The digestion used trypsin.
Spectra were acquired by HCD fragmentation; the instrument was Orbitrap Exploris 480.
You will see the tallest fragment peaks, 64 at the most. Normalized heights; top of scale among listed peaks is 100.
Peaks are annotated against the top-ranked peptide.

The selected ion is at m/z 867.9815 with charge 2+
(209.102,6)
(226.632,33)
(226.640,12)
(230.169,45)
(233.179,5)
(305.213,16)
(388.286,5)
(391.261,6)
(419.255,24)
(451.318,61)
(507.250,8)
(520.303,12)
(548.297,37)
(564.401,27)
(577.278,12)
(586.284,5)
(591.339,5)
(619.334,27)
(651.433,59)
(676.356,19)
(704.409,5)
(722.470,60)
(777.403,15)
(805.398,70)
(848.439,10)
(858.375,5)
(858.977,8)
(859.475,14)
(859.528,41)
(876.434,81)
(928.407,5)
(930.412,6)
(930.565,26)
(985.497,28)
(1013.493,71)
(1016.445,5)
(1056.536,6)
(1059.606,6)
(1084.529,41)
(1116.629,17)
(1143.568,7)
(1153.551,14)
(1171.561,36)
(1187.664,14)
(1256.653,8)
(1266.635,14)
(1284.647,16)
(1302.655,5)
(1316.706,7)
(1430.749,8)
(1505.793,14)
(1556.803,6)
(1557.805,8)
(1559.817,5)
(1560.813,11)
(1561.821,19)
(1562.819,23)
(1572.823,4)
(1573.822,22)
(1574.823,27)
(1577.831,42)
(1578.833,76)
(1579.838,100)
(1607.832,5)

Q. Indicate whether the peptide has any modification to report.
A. Yes, specifically a TMTpro tag on the N-terminus and a TMTpro tag on K11.

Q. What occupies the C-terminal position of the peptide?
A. Lysine (K).

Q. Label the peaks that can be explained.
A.
  451.318 y(1)+ +K[+304.2071]
  564.401 y(2)+ +I
  651.433 y(3)+ +S
  722.470 y(4)+ +A
  859.528 y(5)+ +H
  930.565 y(6)+ +A
  1059.606 y(7)+ +E
  1116.629 y(8)+ +G
  1187.664 y(9)+ +A
  1316.706 y(10)+ +E
  419.255 b(1)+ +[+304.2071]-N
  548.297 b(2)+ +E
  619.334 b(3)+ +A
  676.356 b(4)+ +G
  805.398 b(5)+ +E
  876.434 b(6)+ +A
  1013.493 b(7)+ +H
  507.250 b(7)++
  1084.529 b(8)+ +A
  1171.561 b(9)+ +S
  586.284 b(9)++
  1284.647 b(10)+ +I
  1153.551 b(9)-H2O+
  577.278 b(9)-H2O++
  1266.635 b(10)-H2O+
  391.261 a(1)+
  520.303 a(2)+
  591.339 a(3)+
  777.403 a(5)+
  848.439 a(6)+
  985.497 a(7)+
  1056.536 a(8)+
  1143.568 a(9)+
  1256.653 a(10)+
  858.977 precursor-H2O++
  859.475 precursor-NH3++
  209.102 internal AH
  305.213 tag ion

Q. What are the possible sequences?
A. [+304.2071]-NEAGEAHASIK[+304.2071] 99%

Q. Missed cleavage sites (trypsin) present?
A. There are none.

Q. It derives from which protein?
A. Myosin-binding protein C, slow-type (Mybpc1, A0A571BEN1), residues 590 to 600.

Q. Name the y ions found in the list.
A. y1, y2, y3, y4, y5, y6, y7, y8, y9 and y10.